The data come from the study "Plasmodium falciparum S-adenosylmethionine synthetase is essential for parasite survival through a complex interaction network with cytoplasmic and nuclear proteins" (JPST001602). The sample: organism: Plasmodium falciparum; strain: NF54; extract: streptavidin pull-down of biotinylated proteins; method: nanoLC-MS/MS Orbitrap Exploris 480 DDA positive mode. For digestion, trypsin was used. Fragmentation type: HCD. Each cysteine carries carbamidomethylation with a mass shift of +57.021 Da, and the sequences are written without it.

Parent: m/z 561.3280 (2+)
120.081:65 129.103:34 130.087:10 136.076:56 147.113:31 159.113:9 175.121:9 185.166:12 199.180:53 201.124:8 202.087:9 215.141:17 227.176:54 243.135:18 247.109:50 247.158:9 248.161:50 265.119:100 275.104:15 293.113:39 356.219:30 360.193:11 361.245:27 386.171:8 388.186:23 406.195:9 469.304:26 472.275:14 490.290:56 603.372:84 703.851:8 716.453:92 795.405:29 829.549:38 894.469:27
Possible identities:
- EYILIEITK	high, 99%
Elemental formula: C53H88N10O16; Calculated mass: 1120.6380 Da; Intensity explained: 78%; Bond coverage: 7 of 8; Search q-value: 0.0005; Neutral mass: 1120.641 Da; Order taken from the database: E1-Y2
Ions assigned:
a2	265.119
y6	716.453
y5	603.372
y4	490.290
imm. Y	136.076
IL internal	227.176
IL-CO internal	199.180
y2	248.161
b2	293.113
y7	829.549
y1-H2O	129.103
y1	147.113
LIE internal	356.219
y3	361.245
ILIE internal	469.304
b3-H2O	388.186
IE internal	243.135
IT internal	215.141
b2-H2O	275.104
y4-H2O	472.275
y1-NH3	130.087
b3	406.195